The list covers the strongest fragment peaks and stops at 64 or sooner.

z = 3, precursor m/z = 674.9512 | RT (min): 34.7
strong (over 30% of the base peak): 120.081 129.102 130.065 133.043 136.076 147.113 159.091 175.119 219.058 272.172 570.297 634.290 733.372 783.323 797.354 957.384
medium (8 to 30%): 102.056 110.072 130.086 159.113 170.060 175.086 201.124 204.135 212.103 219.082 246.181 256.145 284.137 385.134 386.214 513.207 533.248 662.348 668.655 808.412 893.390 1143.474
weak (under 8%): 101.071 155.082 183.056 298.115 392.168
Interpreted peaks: y(1) = 175.119; y(2) = 272.172; y(3) = 386.214; y(4) = 533.248; y(5) = 634.290; y(6) = 797.354; y(7) = 957.384; y(8) = 1143.474; b(2) = 212.103; b(8) = 783.323; y(5)-64 = 570.297; y(7)-64 = 893.390; internal-GP = 155.082; internal-PW-28 = 256.145; internal-PW = 284.137; internal-PDGD = 385.134; C(cam) immonium = 133.043; Y immonium = 136.076; W immonium = 159.091
Top candidate: NPDGDINGPWC(cam)YTM(ox)NPR
Confidence in the match: confident
Elemental formula: C85H123N25O29S2 | Calculated monoisotopic mass: 2021.8360 Da | Intensity explained: 53% | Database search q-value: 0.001 | Taxon: Homo sapiens | Precursor neutral mass: 2021.832 Da | Order not shown by the fragments: N1-P2, D3-G8

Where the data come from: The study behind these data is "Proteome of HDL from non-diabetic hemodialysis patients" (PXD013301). The sample was prepared from Homo sapiens. Experimental condition: material: HDL from plasma; clinical group: hemodialysis, non-diabetic. The digest was prepared with trypsin. MS instrument: Q Exactive.